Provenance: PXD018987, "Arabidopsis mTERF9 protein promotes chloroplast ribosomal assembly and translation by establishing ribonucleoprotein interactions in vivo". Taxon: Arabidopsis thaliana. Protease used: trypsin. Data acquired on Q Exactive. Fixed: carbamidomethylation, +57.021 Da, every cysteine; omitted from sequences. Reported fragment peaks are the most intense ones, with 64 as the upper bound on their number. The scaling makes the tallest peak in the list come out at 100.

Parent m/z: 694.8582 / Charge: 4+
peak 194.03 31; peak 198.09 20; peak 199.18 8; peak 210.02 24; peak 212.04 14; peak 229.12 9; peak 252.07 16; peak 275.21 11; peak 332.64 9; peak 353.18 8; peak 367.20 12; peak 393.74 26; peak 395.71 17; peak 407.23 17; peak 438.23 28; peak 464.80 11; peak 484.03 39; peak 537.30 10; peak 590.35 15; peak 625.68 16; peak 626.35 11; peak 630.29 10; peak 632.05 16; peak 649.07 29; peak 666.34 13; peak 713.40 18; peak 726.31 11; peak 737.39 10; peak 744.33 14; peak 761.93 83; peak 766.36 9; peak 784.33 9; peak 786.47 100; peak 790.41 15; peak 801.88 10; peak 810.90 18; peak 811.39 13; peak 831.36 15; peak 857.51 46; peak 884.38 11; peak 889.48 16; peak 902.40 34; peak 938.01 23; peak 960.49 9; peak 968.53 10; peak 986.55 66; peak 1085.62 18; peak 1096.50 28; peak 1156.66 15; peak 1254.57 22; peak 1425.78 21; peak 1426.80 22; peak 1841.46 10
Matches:
* ASGGGGGGDSKAPPASPPTAAVEAPVSVEKK | 90%
Chemical formula: C118H194N34O43 | Theoretical neutral mass: 2775.4039 Da | Share of listed intensity explained: 64% | Backbone bonds with an ion: 14 of 30 | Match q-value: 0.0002 | Stretches of unproven order: A1-K11, P18-A20, P25-V26, S27-E29
Interpreted peaks:
* 786.47 = y7
* 761.93 = y15^2
* 986.55 = y9
* 857.51 = y8
* 902.40 = b12
* 1096.50 = b14
* 438.23 = int. PPTAA
* 393.74 = y7^2
* 938.01 = y19^2
* 1254.57 = b16
* 1425.78 = y14
* 198.09 = b3-H2O
* 1085.62 = y10
* 713.40 = y14^2
* 625.68 = y19^3
* 889.48 = y18^2
* 1156.66 = y11
* 590.35 = y5
* 831.36 = b11
* 367.20 = int. PPTA
* 884.38 = b12-H2O
* 275.21 = y2
* 801.88 = b20-H2O^2
* 968.53 = y9-H2O
* 537.30 = y16^3
* 766.36 = b19-H2O^2
* 229.12 = int. VE
* 353.18 = int. PPAS